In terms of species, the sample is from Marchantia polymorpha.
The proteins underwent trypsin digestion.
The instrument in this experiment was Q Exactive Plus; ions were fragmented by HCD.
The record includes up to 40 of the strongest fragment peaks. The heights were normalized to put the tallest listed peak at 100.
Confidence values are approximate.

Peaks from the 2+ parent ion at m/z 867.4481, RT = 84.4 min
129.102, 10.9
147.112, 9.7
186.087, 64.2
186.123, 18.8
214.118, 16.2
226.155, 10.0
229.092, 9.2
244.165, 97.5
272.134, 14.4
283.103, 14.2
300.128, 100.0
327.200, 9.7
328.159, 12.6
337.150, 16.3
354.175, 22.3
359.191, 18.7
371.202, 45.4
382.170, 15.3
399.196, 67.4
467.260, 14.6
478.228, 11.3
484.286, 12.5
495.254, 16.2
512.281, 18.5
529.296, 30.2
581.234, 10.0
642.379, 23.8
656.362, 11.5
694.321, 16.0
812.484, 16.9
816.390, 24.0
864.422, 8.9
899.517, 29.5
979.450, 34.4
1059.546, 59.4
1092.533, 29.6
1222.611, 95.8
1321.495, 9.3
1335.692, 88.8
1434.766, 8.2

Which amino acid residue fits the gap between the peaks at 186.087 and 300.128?
The two peaks differ by 114.041; this matches asparagine (N), residue mass 114.043.

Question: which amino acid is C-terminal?
The residue is lysine (K).

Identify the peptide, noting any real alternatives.
ANNVLYC[Carbamidomethyl]SGILGLDPK, secure

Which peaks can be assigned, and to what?
147.11 y1 | 244.17 y2 | 359.19 y3 | 529.30 y5 | 642.38 y6 | 812.48 y8 | 899.52 y9 | 1059.55 y10 | 1222.61 y11 | 1335.69 y12 | 1434.77 y13 | 186.09 b2 | 300.13 b3 | 399.20 b4 | 512.28 b5 | 129.10 y1-H2O | 226.16 y2-H2O | 283.10 b3-NH3 | 382.17 b4-NH3 | 495.25 b5-NH3 | 272.13 a3 | 371.20 a4 | 484.29 a5 | 186.12 internal NV-CO | 214.12 internal NV | 229.09 internal NN | 327.20 internal NVL | 328.16 internal NNV

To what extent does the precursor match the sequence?
Against the calculated m/z of 867.4482, the error is -0.1 ppm.